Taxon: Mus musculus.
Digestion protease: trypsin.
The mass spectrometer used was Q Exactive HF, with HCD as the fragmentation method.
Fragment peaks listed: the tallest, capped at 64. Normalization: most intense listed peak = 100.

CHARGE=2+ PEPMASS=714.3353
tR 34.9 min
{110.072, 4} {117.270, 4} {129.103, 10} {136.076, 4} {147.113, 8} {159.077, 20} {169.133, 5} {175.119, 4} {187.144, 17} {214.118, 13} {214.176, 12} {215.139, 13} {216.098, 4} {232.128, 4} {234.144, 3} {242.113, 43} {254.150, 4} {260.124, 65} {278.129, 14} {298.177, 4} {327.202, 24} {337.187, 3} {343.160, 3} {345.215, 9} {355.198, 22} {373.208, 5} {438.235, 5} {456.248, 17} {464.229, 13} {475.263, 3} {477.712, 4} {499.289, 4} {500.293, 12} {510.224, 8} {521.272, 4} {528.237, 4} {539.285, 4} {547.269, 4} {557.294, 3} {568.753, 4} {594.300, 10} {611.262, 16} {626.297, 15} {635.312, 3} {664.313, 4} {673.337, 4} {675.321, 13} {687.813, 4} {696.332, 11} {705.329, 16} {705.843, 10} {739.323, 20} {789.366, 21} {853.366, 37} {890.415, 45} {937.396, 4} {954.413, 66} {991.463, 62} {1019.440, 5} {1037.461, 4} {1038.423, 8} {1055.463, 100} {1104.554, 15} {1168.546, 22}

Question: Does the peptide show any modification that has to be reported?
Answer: Yes. Modification entry: oxidation on M9.

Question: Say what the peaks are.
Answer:
159.077  b2
175.119  y1
187.144  int(TL-CO)
215.139  int(TL)
216.098  int(TN)
232.128  a3
242.113  b3-H2O
260.124  b3
278.129  y2
345.215  a4
355.198  b4-H2O
373.208  b4
456.248  b5-H2O
464.229  y4
477.712  y8++
528.237  y9++
547.269  y5-CH4SO
557.294  b6-H2O
611.262  y5
626.297  y11-H2O++
675.321  y6-CH4SO
705.329  p-H2O++
739.323  y6
789.366  y7-CH4SO
853.366  y7
890.415  y8-CH4SO
937.396  y8-NH3
954.413  y8
991.463  y9-CH4SO
1037.461  y9-H2O
1055.463  y9
1104.554  y10-CH4SO
1168.546  y10

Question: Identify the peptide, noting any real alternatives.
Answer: TGTLTTNQM(ox)SVCR
Reliability: very strong

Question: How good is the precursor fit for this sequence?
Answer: The calculated m/z is 714.3345, so the error is +1.1 ppm.